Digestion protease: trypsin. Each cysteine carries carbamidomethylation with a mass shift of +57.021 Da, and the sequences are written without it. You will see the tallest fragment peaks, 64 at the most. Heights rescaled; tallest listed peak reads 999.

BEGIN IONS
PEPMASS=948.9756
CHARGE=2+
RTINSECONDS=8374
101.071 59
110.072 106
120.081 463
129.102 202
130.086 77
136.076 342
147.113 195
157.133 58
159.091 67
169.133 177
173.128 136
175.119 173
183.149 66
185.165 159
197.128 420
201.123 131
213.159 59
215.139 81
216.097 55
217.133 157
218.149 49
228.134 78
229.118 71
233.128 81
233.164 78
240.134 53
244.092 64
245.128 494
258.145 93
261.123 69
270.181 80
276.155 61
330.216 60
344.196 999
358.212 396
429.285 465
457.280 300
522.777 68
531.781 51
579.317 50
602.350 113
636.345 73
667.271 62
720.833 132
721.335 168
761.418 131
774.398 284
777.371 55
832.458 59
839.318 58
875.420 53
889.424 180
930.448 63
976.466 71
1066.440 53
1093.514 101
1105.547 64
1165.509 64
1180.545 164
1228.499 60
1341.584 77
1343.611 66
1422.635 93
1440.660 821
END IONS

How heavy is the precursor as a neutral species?
A neutral mass of 1895.937 Da follows from (m/z − 1.00728) × 2.

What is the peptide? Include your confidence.
VPFIPYSGFN[Deamidated]GDNLVEK 99%

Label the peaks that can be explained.
* 120.081 = imm. F
* 129.102 = y1-18
* 130.086 = y1-17
* 136.076 = imm. Y
* 147.113 = y1
* 169.133 = a2
* 185.165 = LV-28 internal
* 197.128 = b2
* 201.123 = VE-28 internal
* 213.159 = LV internal
* 217.133 = PF-28 internal
* 228.134 = NL internal
* 229.118 = VE internal
* 233.128 = PY-28 internal
* 245.128 = PF internal
* 258.145 = y2-18
* 261.123 = PY internal
* 276.155 = y2
* 344.196 = b3
* 358.212 = PFI internal
* 429.285 = a4
* 457.280 = b4
* 602.350 = y5
* 667.271 = PYSGFN[Deamidated] internal
* 720.833 = y13^2
* 721.335 = y13^2 isotope
* 774.398 = y7
* 777.371 = y14^2
* 889.424 = y8
* 1093.514 = y10
* 1343.611 = y12
* 1440.660 = y13